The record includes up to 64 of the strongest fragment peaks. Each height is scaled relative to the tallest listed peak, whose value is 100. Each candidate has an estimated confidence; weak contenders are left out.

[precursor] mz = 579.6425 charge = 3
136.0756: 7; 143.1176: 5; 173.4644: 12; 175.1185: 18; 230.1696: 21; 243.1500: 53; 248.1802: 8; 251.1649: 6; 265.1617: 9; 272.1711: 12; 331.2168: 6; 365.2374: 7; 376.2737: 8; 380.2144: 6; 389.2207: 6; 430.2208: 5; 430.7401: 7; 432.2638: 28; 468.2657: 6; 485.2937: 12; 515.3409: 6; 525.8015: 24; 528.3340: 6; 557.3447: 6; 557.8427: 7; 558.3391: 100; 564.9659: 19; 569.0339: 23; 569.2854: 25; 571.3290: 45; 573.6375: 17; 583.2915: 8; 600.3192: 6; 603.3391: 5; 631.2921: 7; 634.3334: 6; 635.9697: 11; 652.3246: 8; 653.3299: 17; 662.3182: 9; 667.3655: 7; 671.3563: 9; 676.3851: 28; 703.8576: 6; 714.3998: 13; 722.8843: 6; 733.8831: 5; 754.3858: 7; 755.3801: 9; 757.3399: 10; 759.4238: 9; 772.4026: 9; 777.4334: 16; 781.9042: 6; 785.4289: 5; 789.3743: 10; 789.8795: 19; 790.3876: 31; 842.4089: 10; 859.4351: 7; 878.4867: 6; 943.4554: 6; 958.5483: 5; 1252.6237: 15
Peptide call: [TMT6plex]-TTPFTTSTAN[Deamidated]GRPR
Conf.: very strong
Runners-up: none in contention
Molecular formula: C71[13C]4H122N21[15N]O25; Matched intensity: 41%; Bonds covered: 11 of 13
Peaks accounted for: 175.1185 -> y1, 230.1696 -> tag ion, 243.1500 -> y4(2+), 272.1711 -> y2, 331.2168 -> b1, 430.2208 -> y8(2+), 432.2638 -> b2, 468.2657 -> y4-NH3, 485.2937 -> y4, 573.6375 -> parent-H2O(3+), 583.2915 -> y5-NH3, 600.3192 -> y5, 653.3299 -> y12(2+), 671.3563 -> y6, 676.3851 -> b4, 703.8576 -> y13(2+), 755.3801 -> y7-NH3, 759.4238 -> b5-H2O, 772.4026 -> y7, 777.4334 -> b5, 781.9042 -> b13(2+), 842.4089 -> y8-NH3, 859.4351 -> y8, 878.4867 -> b6, 943.4554 -> y9-NH3, 1252.6237 -> b10

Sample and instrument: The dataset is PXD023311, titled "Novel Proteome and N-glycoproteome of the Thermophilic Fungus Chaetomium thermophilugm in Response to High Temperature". The sample comes from Thermochaetoides thermophila. Sample details: strain: CGMCC 3.17990; material: mycelium; medium: CCM medium; time: 3 days growth; temperature: 30, 50 and 55 °C mixed in one TMT set; fraction: 2. Protease used: trypsin. Measured on Q Exactive Plus (HCD).